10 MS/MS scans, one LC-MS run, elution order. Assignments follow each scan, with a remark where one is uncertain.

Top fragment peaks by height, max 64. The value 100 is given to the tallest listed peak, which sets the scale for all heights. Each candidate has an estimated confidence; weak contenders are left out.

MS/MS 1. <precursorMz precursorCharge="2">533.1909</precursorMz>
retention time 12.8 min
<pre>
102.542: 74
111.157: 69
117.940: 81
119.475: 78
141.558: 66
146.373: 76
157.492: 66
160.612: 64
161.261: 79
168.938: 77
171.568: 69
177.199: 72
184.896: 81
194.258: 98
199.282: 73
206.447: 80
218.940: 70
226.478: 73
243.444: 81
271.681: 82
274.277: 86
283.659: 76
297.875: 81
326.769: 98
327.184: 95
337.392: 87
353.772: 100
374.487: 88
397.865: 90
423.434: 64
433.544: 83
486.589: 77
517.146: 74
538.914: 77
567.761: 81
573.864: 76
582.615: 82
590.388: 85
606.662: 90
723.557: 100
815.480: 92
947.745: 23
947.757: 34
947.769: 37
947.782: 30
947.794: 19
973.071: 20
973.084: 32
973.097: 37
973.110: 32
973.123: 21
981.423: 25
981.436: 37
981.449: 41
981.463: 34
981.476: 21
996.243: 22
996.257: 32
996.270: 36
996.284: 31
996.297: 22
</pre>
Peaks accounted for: -
Peptide: unassigned

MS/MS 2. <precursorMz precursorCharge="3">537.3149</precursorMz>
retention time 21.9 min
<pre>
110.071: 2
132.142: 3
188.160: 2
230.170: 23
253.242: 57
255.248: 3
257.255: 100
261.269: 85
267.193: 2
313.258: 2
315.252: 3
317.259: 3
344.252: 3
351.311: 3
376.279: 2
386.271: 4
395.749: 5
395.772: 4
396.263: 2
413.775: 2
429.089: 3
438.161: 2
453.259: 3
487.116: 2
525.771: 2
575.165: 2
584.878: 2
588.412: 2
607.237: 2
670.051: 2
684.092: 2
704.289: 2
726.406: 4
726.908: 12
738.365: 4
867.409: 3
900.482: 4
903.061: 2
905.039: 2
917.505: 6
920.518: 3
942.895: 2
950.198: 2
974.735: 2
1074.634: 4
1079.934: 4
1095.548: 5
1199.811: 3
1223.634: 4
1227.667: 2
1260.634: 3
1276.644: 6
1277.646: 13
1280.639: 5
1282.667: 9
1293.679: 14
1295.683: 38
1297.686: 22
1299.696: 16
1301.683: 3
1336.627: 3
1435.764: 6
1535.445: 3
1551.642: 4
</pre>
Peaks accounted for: 376.279 y(1) +K(tmt), 738.365 y(4) +SDC(cam), 867.409 y(5) +E, 386.271 b(1) +(tmt)-R, 1074.634 b(5), 230.170 whole tag
Peptide: (tmt)-RK(tmt)ESDC(cam)K(tmt)
Confidence: 85%
Bond coverage: 5 of 6

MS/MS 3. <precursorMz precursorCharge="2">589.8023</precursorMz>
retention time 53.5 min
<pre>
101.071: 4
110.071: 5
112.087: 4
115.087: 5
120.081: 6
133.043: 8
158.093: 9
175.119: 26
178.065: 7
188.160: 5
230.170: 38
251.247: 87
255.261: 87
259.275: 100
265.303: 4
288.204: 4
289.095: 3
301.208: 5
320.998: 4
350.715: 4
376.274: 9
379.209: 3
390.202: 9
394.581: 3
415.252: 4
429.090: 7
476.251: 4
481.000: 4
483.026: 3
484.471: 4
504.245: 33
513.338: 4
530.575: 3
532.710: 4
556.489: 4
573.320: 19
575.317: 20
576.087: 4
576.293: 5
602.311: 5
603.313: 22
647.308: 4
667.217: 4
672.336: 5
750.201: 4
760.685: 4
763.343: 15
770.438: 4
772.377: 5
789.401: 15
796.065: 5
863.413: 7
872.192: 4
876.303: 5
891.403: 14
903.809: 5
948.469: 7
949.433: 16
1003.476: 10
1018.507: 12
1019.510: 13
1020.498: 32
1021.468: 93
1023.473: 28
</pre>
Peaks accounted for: 175.119 y(1) +R, 288.204 y(2) +L, 576.293 y(4) +C(cam)Q, 789.401 y(6) +NV, 390.202 b(1) +(tmt)-C(cam), 504.245 b(2) +N, 603.313 b(3) +V, 763.343 b(4) +C(cam), 891.403 b(5) +Q, 158.093 y(1)-NH3, 772.377 y(6)-NH3, 476.251 a(2), 575.317 a(3), 863.413 a(5), 101.071 Imm-Q, 112.087 Imm-R-NH3, 133.043 Imm-C(cam), 230.170 whole tag
Peptide: (tmt)-C(cam)NVC(cam)QLR
Confidence: 80%

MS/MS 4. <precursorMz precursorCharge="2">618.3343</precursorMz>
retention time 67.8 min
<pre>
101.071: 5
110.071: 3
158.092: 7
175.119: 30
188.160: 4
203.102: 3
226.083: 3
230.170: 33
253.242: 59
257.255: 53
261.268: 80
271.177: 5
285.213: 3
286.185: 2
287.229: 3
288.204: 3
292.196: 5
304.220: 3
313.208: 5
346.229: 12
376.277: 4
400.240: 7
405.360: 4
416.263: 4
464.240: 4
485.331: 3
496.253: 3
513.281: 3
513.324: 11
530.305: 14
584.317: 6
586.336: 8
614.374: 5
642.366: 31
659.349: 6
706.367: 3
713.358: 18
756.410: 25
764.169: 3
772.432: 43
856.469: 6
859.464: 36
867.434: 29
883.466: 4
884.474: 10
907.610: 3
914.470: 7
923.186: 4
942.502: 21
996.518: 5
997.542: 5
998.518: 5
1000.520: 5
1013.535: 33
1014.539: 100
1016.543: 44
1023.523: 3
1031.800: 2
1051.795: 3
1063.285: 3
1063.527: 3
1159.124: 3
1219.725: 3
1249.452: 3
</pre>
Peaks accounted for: 175.119 y(1) +R, 288.204 y(2) +L, 416.263 y(3) +Q, 530.305 y(4) +N, 659.349 y(5) +E, 772.432 y(6) +L, 859.464 y(7) +S, 464.240 b(2) +(tmt)-M(ox)S, 706.367 b(4) +LE, 158.092 y(1)-NH3, 271.177 y(2)-NH3, 513.281 y(4)-NH3, 400.240 b(2)-CH4SO, 513.324 b(3)-CH4SO, 642.366 b(4)-CH4SO, 756.410 b(5)-CH4SO, 884.474 b(6)-CH4SO, 586.336 prec-CH4SO++, 101.071 Imm-Q, 230.170 whole tag
Peptide: (tmt)-M(ox)SLENQLR
Confidence: 98%
Bond coverage: 7 of 7

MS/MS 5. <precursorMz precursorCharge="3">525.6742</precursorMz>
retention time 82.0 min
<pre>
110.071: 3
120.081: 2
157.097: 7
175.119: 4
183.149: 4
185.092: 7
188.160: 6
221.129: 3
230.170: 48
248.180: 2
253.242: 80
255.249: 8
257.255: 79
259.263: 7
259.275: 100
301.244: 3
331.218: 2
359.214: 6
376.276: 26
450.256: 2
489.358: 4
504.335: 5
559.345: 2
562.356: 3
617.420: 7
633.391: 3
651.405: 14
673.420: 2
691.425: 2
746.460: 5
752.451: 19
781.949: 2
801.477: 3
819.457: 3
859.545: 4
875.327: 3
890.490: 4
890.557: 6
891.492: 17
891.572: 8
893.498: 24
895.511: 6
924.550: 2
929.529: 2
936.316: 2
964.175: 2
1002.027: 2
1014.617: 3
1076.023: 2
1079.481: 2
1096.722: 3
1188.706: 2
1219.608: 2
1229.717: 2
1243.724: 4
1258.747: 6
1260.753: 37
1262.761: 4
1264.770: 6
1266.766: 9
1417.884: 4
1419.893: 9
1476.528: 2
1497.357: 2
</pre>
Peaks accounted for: 376.276 y(1) +K(tmt), 489.358 y(2) +I, 617.420 y(3) +Q, 746.460 y(4) +E, 859.545 y(5) +L, 359.214 b(1) +(tmt)-E, 331.218 a(1), 230.170 whole tag
Peptide: (tmt)-EK(tmt)LEQIK(tmt)
Confidence: 90%
Bond coverage: 6 of 6

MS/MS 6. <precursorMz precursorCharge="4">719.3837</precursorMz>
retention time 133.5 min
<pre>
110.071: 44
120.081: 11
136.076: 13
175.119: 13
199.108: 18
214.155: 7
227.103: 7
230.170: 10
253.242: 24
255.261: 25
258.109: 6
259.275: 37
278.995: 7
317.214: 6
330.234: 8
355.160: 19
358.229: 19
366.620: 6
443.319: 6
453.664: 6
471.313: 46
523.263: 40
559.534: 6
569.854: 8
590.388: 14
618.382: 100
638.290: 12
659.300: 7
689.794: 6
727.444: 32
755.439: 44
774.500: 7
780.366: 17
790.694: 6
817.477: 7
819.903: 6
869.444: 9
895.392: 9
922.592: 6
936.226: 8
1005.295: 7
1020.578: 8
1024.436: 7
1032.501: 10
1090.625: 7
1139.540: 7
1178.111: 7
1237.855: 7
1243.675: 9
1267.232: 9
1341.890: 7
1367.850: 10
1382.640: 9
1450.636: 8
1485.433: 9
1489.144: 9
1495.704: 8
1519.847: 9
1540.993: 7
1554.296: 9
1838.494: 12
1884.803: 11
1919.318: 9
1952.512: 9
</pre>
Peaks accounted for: -
Peptide: no confident match

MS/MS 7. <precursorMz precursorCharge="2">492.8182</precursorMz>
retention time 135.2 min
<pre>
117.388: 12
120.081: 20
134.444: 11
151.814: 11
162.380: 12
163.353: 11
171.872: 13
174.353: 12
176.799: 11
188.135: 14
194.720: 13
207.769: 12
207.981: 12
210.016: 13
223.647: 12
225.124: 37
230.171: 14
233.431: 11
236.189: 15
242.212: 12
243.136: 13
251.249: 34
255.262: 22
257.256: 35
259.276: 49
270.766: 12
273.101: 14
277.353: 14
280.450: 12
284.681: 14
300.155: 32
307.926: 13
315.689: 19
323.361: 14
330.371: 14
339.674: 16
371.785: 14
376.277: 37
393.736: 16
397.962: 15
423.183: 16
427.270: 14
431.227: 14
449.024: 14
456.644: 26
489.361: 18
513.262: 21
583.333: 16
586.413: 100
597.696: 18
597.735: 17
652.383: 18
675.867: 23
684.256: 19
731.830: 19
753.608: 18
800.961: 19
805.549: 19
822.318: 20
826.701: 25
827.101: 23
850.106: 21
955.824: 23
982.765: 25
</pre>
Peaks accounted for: 376.277 y(1) +K(tmt), 489.361 y(2) +I, 586.413 y(3) +P, 243.136 b(2) +(ac)-SI, 300.155 b(3) +G, 225.124 b(2)-H2O, 230.171 whole tag
Peptide: (ac)-SIGVPIK(tmt)
Confidence: 50%

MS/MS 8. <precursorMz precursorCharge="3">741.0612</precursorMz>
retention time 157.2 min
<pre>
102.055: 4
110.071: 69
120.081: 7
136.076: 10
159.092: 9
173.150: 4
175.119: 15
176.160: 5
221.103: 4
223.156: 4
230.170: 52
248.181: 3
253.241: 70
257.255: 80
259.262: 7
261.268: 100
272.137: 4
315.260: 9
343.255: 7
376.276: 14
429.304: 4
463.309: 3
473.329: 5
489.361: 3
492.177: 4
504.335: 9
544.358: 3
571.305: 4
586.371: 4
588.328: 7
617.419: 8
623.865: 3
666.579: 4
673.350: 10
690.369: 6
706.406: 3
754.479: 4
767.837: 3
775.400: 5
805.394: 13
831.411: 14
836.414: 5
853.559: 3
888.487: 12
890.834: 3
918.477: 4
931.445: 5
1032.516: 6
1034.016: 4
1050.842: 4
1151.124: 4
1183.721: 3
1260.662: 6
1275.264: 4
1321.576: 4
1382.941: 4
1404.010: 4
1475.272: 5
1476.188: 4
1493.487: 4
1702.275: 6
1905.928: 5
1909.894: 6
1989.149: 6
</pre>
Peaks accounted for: 175.119 y(1) +R, 588.328 y(4) +WLN, 831.411 y(6) +NE, 343.255 b(1) +(tmt)-L, 690.369 b(4) +TMD, 805.394 b(5) +D, 918.477 b(6) +L, 272.137 y(2)-NH3, 931.445 y(13)-NH3++, 315.260 a(1), 102.055 Imm-E, 159.092 Imm-W, 230.170 whole tag
Peptide: (tmt)-LTMDDLK(tmt)DNEWLNR
Confidence: 90%
Bond coverage: 7 of 13

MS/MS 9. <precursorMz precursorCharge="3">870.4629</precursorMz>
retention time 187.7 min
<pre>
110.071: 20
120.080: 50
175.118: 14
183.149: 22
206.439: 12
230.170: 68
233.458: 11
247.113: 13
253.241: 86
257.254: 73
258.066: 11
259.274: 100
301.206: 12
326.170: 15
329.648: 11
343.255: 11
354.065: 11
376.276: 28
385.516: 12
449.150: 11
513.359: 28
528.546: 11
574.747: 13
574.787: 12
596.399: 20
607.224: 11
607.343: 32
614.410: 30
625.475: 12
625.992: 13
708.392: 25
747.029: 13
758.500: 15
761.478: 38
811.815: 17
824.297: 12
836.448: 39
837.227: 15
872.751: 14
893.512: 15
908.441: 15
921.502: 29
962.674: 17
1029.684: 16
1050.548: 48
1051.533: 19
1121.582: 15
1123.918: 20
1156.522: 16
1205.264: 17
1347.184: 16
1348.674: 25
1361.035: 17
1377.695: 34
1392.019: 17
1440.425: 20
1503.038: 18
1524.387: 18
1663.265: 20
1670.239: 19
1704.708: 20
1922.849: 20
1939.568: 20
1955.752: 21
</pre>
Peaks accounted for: 376.276 y(1) +K(tmt), 607.343 y(3) +AC(cam), 708.392 y(4) +T, 836.448 y(5) +Q, 1121.582 y(8) +GDI, 301.206 b(1) +(tmt)-A, 513.359 b(3) +IV, 614.410 b(4) +T, 761.478 b(5) +F, 921.502 b(6) +C(cam), 1050.548 b(7) +E, 596.399 b(4)-H2O, 893.512 a(6), 326.170 internal PID, 120.080 Imm-F, 230.170 whole tag
Peptide: (tmt)-AIVTFC(cam)EPIDIGDIQTAC(cam)K(tmt)
Confidence: 99%
Bond coverage: 11 of 18

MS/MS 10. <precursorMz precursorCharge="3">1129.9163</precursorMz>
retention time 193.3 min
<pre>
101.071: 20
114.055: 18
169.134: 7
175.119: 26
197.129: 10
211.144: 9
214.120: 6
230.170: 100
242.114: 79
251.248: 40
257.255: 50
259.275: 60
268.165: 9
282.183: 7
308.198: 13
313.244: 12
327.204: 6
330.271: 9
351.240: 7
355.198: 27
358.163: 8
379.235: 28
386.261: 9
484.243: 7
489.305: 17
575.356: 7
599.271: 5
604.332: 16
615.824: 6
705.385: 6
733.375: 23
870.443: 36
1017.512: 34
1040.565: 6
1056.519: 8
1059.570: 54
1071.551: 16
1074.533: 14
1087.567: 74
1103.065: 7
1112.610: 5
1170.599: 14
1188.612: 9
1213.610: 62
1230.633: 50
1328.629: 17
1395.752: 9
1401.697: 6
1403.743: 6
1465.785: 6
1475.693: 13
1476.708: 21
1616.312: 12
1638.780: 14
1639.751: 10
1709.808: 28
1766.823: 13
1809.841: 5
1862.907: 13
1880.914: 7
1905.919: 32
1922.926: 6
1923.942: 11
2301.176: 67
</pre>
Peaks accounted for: -
Peptide: unidentified

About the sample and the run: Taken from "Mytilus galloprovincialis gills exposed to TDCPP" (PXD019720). Origin (species): Mytilus galloprovincialis. Sample details: run type: fraction series; material: gills; mixed conditions: control, solvent control (acetone) and TDCPP 10 µg/L at 7 and 28 days; extract: high pH reversed-phase peptide fraction; fraction: fraction 5. Digestion of the proteins employed trypsin. The mass spectrometer used for acquisition was LTQ Orbitrap Elite.